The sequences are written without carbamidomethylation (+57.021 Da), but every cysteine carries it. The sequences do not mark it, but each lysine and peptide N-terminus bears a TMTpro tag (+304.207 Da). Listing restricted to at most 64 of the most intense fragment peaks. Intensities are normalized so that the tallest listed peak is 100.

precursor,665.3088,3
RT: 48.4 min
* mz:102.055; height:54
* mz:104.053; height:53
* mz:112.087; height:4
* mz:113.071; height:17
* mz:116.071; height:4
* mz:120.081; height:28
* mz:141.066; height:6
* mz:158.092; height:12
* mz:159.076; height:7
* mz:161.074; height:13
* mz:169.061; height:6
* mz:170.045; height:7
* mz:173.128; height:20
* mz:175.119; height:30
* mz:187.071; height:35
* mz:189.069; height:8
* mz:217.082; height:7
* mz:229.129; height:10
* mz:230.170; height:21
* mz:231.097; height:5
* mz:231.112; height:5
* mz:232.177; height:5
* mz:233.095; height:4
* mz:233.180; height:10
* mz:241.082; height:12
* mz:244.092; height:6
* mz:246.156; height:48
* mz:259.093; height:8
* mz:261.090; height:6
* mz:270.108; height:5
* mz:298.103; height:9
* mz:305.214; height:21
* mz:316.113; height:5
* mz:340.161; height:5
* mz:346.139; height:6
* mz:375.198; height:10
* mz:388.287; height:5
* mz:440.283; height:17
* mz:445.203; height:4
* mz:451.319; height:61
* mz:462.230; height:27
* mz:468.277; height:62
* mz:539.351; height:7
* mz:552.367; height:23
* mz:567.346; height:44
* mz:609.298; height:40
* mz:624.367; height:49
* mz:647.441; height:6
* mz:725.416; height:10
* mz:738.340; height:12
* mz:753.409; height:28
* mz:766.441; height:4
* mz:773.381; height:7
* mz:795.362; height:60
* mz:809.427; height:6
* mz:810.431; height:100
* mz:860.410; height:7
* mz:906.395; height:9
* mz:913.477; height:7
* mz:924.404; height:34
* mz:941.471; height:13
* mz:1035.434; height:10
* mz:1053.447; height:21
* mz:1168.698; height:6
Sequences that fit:
1. YVGEGMEEGEFSEAR: 99%
Modified residues: only the fixed ones | Chemical formula: C79[13C]7H129N19[15N]2O31S | Monoisotopic mass: 1992.9060 Da | Matched intensity: 80% | Bonds covered: 14 of 14 | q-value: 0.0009 | Peptide ends: one end was not made by the enzyme
Annotated peaks:
m/z 102.055: imm E
m/z 104.053: imm M
m/z 112.087: imm R-NH3
m/z 120.081: imm F
m/z 158.092: y1-NH3
m/z 159.076: internal GE-CO
m/z 161.074: internal GM-CO
m/z 169.061: internal GE-H2O
m/z 175.119: y1
m/z 187.071: internal GE
m/z 189.069: internal GM
m/z 217.082: internal SE
m/z 229.129: y2-NH3
m/z 231.097: internal EE-CO
m/z 233.095: internal ME-CO
m/z 241.082: internal EE-H2O
m/z 244.092: internal GEG
m/z 246.156: y2
m/z 259.093: internal EE
m/z 261.090: internal ME
m/z 298.103: internal EEG-H2O
m/z 305.214: tag ion
m/z 316.113: internal EEG
m/z 375.198: y3
m/z 440.283: a1
m/z 445.203: y4-NH3
m/z 462.230: y4
m/z 468.277: b1
m/z 539.351: a2
m/z 567.346: b2
m/z 609.298: y5
m/z 624.367: b3
m/z 725.416: a4
m/z 738.340: y6
m/z 753.409: b4
m/z 795.362: y7
m/z 810.431: b5
m/z 906.395: y8-H2O
m/z 913.477: a6
m/z 924.404: y8
m/z 941.471: b6
m/z 1035.434: y9-H2O
m/z 1053.447: y9

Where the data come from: The analysed material came from Homo sapiens. Recorded for this sample: strain: PC3; fraction: 17. Enzyme used for proteolysis: trypsin. For these measurements the instrument was Q Exactive and fragmentation was done by HCD.